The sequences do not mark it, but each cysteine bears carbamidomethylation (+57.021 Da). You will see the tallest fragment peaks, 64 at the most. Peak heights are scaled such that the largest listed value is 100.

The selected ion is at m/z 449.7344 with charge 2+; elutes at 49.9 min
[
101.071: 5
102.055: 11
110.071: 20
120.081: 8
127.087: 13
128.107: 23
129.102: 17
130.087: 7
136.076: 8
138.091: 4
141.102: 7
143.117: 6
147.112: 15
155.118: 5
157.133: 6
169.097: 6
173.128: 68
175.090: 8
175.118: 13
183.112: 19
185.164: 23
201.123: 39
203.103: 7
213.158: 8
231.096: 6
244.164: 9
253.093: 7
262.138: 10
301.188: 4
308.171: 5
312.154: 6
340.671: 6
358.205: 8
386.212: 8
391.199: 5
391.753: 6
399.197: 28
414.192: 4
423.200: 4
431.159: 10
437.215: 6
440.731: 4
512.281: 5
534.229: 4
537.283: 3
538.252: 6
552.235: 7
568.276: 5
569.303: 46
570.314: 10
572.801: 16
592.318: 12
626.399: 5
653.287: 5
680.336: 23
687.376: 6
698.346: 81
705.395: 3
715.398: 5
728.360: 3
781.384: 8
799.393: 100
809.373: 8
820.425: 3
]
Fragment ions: 102.055 is imm. E; 110.071 is imm. H; 129.102 is y1-H2O; 130.087 is y1-NH3; 147.112 is y1; 173.128 is a2; 183.112 is b2-H2O; 201.123 is b2; 203.103 is int(TE-CO); 231.096 is int(TE); 253.093 is int(HD); 262.138 is y2; 308.171 is int(GIH); 312.154 is b3-H2O; 340.671 is y6-H2O^2; 399.197 is y3; 423.200 is int(GIHD); 437.215 is int(EGIH); 440.731 is parent-H2O^2; 512.281 is y4; 569.303 is y5; 680.336 is y6-H2O; 698.346 is y6; 781.384 is y7-H2O; 799.393 is y7
What it could be:
#1 VTEGIHDK, probability 99%
Mods: none
Formula: C38H63N11O14
Share of listed intensity explained: 65%
Cleavage: one end was not made by the enzyme
Residues whose order the peaks leave open: none

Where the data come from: Digested with trypsin. Instrument and fragmentation method: Orbitrap Exploris 480, HCD.